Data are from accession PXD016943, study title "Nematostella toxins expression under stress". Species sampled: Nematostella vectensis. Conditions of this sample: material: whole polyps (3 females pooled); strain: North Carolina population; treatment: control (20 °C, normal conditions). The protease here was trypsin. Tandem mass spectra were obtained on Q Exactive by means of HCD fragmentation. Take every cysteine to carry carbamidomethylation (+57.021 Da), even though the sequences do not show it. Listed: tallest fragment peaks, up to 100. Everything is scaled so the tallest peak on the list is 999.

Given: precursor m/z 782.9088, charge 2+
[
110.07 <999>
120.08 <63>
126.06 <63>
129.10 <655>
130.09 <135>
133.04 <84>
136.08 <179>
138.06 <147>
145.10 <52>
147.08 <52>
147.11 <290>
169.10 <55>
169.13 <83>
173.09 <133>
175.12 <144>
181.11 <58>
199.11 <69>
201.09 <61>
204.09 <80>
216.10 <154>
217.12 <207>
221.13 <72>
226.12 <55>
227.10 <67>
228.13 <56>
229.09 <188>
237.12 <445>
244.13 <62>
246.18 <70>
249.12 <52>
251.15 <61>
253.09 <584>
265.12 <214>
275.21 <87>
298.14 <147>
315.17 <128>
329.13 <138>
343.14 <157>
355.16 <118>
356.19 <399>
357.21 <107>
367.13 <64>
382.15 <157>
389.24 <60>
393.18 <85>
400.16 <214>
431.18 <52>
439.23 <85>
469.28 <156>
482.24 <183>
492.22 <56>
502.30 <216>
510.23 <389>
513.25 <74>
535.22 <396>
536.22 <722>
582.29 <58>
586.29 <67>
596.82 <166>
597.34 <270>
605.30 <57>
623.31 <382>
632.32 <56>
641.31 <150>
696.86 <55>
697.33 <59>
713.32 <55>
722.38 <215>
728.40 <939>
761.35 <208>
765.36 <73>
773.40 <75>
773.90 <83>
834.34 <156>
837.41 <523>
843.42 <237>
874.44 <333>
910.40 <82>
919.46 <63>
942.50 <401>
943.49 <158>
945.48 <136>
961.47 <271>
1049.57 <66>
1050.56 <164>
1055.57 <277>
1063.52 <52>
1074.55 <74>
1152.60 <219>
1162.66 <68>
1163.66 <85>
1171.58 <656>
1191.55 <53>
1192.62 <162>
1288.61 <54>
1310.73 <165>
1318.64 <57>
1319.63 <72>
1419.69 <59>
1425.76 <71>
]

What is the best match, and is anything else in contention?
TAAEHLVDPEQQVK, 99%

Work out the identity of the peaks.
110.07 -> imm H, 129.10 -> y1-H2O, 130.09 -> y1-NH3, 145.10 -> a2, 147.11 -> y1, 173.09 -> b2, 226.12 -> b3-H2O, 244.13 -> b3, 246.18 -> y2, 355.16 -> b4-H2O, 356.19 -> internal QQV, 357.21 -> y3-NH3, 482.24 -> a5, 492.22 -> b5-H2O, 502.30 -> y4, 510.23 -> b5, 582.29 -> internal PEQQV, 596.82 -> y10^2, 605.30 -> b6-H2O, 623.31 -> b6, 696.86 -> y12^2, 722.38 -> b7, 728.40 -> y6, 773.90 -> prec-H2O^2, 837.41 -> b8, 843.42 -> y7, 942.50 -> y8, 1055.57 -> y9, 1063.52 -> b10, 1191.55 -> b11, 1192.62 -> y10, 1319.63 -> b12

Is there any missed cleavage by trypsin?
There are none.

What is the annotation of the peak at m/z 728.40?
The ion y6 accounts for m/z 728.40: the last 6 residues (PEQQVK), charge 1+.

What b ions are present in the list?
b2, b3, b5, b6, b7, b8, b10, b11 and b12.

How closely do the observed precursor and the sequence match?
The error is +8.8 ppm relative to the theoretical m/z of 782.9019.